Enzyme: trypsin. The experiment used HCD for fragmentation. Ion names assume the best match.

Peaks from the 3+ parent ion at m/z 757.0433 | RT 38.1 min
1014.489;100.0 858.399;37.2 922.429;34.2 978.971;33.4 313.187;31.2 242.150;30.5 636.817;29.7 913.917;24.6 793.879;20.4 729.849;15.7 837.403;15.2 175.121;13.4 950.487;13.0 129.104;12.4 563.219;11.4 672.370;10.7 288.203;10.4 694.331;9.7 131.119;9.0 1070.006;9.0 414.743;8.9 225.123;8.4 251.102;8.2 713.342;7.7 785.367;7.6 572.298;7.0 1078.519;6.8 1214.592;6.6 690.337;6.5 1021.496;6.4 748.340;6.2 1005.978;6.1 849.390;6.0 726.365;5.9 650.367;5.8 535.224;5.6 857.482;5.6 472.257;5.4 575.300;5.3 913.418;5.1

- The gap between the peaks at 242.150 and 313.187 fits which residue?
  Here the gap is 71.037, a match for alanine (A) with its residue mass of 71.037.

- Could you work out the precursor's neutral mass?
  By the relation M = (m/z − 1.00728) × 3, M is 2268.108 Da.

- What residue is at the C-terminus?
  R (arginine).

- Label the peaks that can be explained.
  175.121 y1 +R; 414.743 y7++; 472.257 y8++ +D; 572.298 y10++ +AE; 636.817 y11++ +E; 694.331 y12++ +D; 729.849 y13++ +A; 793.879 y14++ +Q; 858.399 y15++ +Q(+0.98); 922.429 y16++ +Q; 978.971 y17++ +L; 1014.489 y18++ +A; 1078.519 y19++ +Q; 242.150 b2 +IQ; 313.187 b3 +A; 785.367 y14-NH3++; 849.390 y15-H2O++; 913.418 y16-H2O++; 913.917 y16-NH3++; 1005.978 y18-NH3++; 1070.006 y19-NH3++; 225.123 b2-NH3

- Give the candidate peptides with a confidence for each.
  IQALQQ(+0.98)QADEAEDRAQGLQR [90%]

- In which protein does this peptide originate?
  Tropomyosin alpha-4 chain (TPM4, P67936), residues 14 to 33.